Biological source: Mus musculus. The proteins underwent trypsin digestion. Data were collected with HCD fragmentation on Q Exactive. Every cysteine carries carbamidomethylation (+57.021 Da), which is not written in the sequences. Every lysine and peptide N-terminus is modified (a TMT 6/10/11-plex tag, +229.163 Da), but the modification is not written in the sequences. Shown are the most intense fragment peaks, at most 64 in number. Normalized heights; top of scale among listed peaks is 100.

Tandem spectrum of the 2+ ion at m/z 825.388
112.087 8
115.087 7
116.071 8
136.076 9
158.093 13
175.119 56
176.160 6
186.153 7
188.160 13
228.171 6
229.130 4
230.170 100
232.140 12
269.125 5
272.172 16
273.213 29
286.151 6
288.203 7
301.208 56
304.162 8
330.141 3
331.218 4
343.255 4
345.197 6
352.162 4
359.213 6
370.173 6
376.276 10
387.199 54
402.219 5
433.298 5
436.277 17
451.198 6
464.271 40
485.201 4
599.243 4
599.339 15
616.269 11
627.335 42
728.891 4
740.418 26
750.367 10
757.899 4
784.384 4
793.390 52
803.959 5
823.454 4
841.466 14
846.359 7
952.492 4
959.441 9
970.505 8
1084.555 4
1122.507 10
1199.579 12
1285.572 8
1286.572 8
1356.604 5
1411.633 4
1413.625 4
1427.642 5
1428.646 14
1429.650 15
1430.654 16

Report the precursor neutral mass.
1648.761 Da, calculated as (m/z − 1.00728) × 2.

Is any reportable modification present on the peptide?
The answer is yes: oxidation on M9.

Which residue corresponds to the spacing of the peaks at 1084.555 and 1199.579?
The difference is 115.024, which corresponds to aspartate (D), residue mass 115.027.

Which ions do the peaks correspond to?
112.09 Imm-R-NH3
136.08 Imm-Y
158.09 y1-NH3
175.12 y1
230.17 tag ion
273.21 a1
286.15 y2-H2O
301.21 b1
304.16 y2
387.20 y3-CH4SO
436.28 a2
451.20 y3
464.27 b2
599.34 a3
616.27 y5-CH4SO
627.34 b3
740.42 b4
793.39 precursor-CH4SO^2+
823.45 b5-H2O
841.47 b5
846.36 y7-CH4SO
952.49 b6-H2O
959.44 y8-CH4SO
970.51 b6
1084.56 b7
1122.51 y9-CH4SO
1199.58 b8
1285.57 y10-CH4SO
1286.57 y10-CH4SO isotope

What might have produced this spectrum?
AYYLTENDM(+15.99)ER
Chance of being right: 99%

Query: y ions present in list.
y1, y2 and y3.